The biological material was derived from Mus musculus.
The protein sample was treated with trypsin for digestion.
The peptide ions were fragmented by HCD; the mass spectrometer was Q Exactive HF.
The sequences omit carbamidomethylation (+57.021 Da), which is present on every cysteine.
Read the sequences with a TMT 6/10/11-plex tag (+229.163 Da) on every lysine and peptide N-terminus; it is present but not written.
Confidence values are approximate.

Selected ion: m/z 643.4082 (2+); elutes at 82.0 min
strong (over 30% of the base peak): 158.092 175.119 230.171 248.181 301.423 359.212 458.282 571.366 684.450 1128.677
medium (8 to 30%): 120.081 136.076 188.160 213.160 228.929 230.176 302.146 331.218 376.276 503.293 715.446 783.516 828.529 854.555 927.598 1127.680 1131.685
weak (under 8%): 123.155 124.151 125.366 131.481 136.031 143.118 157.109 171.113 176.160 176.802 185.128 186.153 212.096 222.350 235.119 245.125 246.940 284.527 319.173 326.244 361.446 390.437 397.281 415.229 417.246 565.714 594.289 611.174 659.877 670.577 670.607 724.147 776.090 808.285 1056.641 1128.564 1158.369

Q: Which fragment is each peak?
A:
y1+ 175.12
y3+ 319.17
y5+ 503.29
y7+ 715.45
y8+ 828.53
y9+ 927.60
b1+ 359.21
b2+ 458.28
b3+ 571.37
b4+ 684.45
b5+ 783.52
b6+ 854.56
y1-H2O+ 157.11
y1-NH3+ 158.09
y2-NH3+ 245.13
y3-NH3+ 302.15
y4-NH3+ 415.23
a1+ 331.22
int VA-CO 143.12
int VA 171.11
int AL 185.13
int VL 213.16
int VLL 326.24
int LLVA 397.28
tag ion 230.17

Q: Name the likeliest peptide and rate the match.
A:
  EVLLVALGSR (0.99)

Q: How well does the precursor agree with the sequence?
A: Taking 643.4057 as the calculated m/z, the error equals +3.9 ppm.

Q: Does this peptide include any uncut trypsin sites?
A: Zero.

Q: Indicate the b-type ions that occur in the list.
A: b1, b2, b3, b4, b5 and b6.

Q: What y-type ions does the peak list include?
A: y1, y3, y5, y7, y8 and y9.